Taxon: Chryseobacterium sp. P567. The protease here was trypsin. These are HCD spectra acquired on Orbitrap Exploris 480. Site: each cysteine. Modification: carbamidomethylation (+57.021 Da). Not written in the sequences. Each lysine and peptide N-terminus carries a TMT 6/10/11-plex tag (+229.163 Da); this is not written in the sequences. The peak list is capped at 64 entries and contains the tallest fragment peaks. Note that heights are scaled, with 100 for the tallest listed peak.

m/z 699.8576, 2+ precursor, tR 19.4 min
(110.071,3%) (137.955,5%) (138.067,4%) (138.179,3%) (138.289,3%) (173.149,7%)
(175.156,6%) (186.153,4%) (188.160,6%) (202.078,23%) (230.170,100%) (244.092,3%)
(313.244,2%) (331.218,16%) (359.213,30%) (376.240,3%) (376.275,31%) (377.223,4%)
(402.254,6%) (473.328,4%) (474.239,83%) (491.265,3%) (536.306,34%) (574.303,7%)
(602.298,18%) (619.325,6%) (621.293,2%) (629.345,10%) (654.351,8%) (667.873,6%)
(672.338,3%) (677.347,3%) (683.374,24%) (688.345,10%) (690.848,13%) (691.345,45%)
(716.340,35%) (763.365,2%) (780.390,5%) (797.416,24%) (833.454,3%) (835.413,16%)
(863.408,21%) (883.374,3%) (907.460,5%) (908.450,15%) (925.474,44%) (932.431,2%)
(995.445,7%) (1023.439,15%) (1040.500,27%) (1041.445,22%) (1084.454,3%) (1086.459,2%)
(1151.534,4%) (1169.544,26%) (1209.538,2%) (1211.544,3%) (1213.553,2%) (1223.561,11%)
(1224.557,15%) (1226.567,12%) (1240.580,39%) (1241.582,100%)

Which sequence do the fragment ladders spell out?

Charge 2+ and m/z 699.8576 put the neutral mass of the precursor at 1397.701 Da.

In the y series, reading runs from the C-terminus and begins at water plus a proton (19.018):
y1 376.275: +357.257 = K(+229.16)
y2 536.306: +160.031 = C(+57.02)
y3 683.374: +147.068 = F
y4 797.416: +114.042 = N
y5 925.474: +128.058 = Q
y6 1040.500: +115.026 = D
Taking the last y ion from MH+ leaves 358.21 = E with the terminal +229.16

From a start of one proton (1.007), the b ions read from the N-terminal end:
b1 359.213: +358.206 = E with the terminal +229.16
b2 474.239: +115.026 = D
b3 602.298: +128.059 = Q
b4 716.340: +114.042 = N
b5 863.408: +147.068 = F
b6 1023.439: +160.031 = C(+57.02)
From the final b ion to the whole peptide (MH+ minus water): 357.26 = K(+229.16)

The matching peptide is EDQNFCK; 1397.701 Da is its calculated mass.

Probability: 99%
Fragment assignments: {"y1 +K": 376.275, "y2 +C": 536.306, "y3 +F": 683.374, "y4 +N": 797.416, "y5 +Q": 925.474, "y6 +D": 1040.500, "b1 +E": 359.213, "b2 +D": 474.239, "b3 +Q": 602.298, "b4 +N": 716.340, "b5 +F": 863.408, "b6 +C": 1023.439, "y4-NH3": 780.390, "y5-NH3": 908.450, "a1": 331.218, "a3": 574.303, "a4": 688.345, "a5": 835.413, "a6": 995.445, "precursor-H2O^2": 690.848, "precursor-NH3^2": 691.345, "int DQ": 244.092, "cleaved tag": 230.170}